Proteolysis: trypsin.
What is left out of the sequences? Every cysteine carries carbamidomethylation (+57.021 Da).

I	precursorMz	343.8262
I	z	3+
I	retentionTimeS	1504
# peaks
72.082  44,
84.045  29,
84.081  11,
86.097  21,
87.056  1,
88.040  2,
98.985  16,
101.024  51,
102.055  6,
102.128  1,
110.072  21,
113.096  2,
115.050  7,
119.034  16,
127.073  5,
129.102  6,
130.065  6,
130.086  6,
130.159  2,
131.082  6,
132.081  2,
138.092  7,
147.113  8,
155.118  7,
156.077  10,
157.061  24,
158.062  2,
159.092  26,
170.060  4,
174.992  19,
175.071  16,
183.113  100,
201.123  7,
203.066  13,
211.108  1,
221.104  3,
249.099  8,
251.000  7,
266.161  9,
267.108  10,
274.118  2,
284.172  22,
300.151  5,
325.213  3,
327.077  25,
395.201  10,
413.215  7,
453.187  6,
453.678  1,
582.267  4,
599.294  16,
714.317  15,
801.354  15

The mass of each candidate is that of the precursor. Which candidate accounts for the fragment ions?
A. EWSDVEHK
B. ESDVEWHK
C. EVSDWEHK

C
How many b and y ions match? 3 for A, 4 for B and 7 for C.

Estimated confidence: high
Labelled peaks: y1 (147.113); y2 (284.172); y3 (413.215); y4 (599.294); y4++ (300.151); y5 (714.317); y6 (801.354); y1-H2O (129.102); y1-NH3 (130.086); y2-H2O (266.161); y3-H2O (395.201); y4-NH3 (582.267); b2-H2O (211.108); a1 (102.055); a2 (201.123); int WEH (453.187); imm. V (72.082); imm. E-H2O (84.045); imm. K-NH3 (84.081); imm. D (88.040); imm. H (110.072); imm. W (159.092)